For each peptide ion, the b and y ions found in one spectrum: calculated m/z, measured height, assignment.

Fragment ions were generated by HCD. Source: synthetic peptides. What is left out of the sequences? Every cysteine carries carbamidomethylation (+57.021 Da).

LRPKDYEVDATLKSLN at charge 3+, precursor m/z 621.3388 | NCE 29
133.061(62) "y1"
246.145(16) "y2"
270.192(59) "b2"
387.219(25) "b6^2"
451.740(82) "b7^2"
461.272(49) "y4"
495.340(10) "b4"
501.274(72) "b8^2"
558.788(98) "b9^2"
574.356(44) "y5"
594.306(36) "b10^2"
610.367(39) "b5"
644.830(20) "b11^2"
675.404(57) "y6"
701.372(30) "b12^2"
746.441(62) "y7"
773.430(18) "b6"
796.912(16) "y14^2"
808.936(57) "b14^2"
861.468(100) "y8"
865.478(23) "b15^2"
902.473(57) "b7"
960.536(31) "y9"
1001.541(16) "b8"

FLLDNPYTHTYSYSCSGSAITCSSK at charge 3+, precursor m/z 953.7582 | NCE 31
147.113(11) "y1"
234.145(13) "y2"
261.160(92) "b2"
321.177(26) "y3"
374.244(5) "b3"
481.208(47) "y4"
489.271(12) "b4"
499.235(7) "y10^2"
582.255(100) "y5"
601.796(3) "b10^2"
603.314(4) "b5"
695.339(40) "y6"
766.376(28) "y7"
829.345(8) "y15^2"
853.408(23) "y8"
910.430(44) "y9"
948.399(10) "y17^2"
997.462(57) "y10"
998.922(3) "y18^2"
1080.454(4) "y19^2"
1128.980(14) "y20^2"
1157.493(23) "y11"
1186.002(7) "y21^2"
1202.584(5) "b10"
1243.515(6) "y22^2"
1244.525(34) "y12"
1300.057(6) "y23^2"
1356.599(4) "y24^2"
1407.588(13) "y13"
1452.679(4) "b12"
1494.620(16) "y14"
1657.683(10) "y15"
1758.731(10) "y16"

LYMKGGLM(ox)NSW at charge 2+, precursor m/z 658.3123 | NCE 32
205.097(100) "y1"
277.155(99) "b2"
292.129(68) "y2"
406.172(9) "y3"
408.195(10) "b3"
455.730(7) "b8^2"
556.267(11) "b10^2"
593.312(9) "b5"
650.333(18) "b6"
763.417(26) "b7"
908.429(28) "y8"
910.453(27) "b8"
1024.495(18) "b9"
1039.470(61) "y9"
1111.527(15) "b10"
1202.533(12) "y10"

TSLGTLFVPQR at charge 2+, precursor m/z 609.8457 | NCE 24
175.119(9) "y1"
189.087(19) "b2"
302.171(4) "b3"
359.193(7) "b4"
400.230(93) "y3"
430.753(1) "y7^2"
460.240(7) "b5"
499.299(43) "y4"
515.806(16) "y9^2"
559.322(2) "y10^2"
573.324(10) "b6"
646.367(100) "y5"
720.393(5) "b7"
759.451(44) "y6"
819.461(9) "b8"
860.499(26) "y7"
917.520(68) "y8"
1030.604(18) "y9"
1044.572(2) "b10"

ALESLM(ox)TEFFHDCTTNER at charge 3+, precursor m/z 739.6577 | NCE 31
175.119(40) "y1"
185.128(100) "b2"
304.162(5) "y2"
314.171(18) "b3"
401.203(13) "b4"
418.204(5) "y3"
516.712(36) "y8^2"
519.252(6) "y4"
590.246(13) "y9^2"
620.300(12) "y5"
663.780(32) "y10^2"
778.825(57) "y12^2"
780.331(47) "y6"
852.343(68) "y13^2"
895.357(50) "y7"
908.885(22) "y14^2"
952.401(52) "y15^2"
1016.922(39) "y16^2"
1032.416(51) "y8"
1179.485(25) "y9"
1326.553(20) "y10"

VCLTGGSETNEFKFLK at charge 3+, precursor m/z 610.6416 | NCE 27
147.113(5) "y1"
260.106(46) "b2"
260.197(4) "y2"
373.190(7) "b3"
407.265(5) "y3"
474.238(3) "b4"
513.785(2) "y8^2"
535.360(2) "y4"
621.822(3) "y10^2"
650.333(7) "y11^2"
678.843(37) "y12^2"
682.429(4) "y5"
729.367(76) "y13^2"
785.909(100) "y14^2"
811.471(2) "y6"
865.925(30) "y15^2"
925.514(4) "y7"
1026.562(5) "y8"
1155.604(2) "y9"
1299.658(1) "y11"
1356.679(4) "y12"
1457.727(2) "y13"

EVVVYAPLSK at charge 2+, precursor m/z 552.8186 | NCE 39
147.113(5) "y1"
229.118(43) "b2"
234.145(42) "y2"
328.187(9) "b3"
347.229(7) "y3"
444.282(100) "y4"
515.319(28) "y5"
678.382(30) "y6"
777.451(16) "y7"
876.519(8) "y8"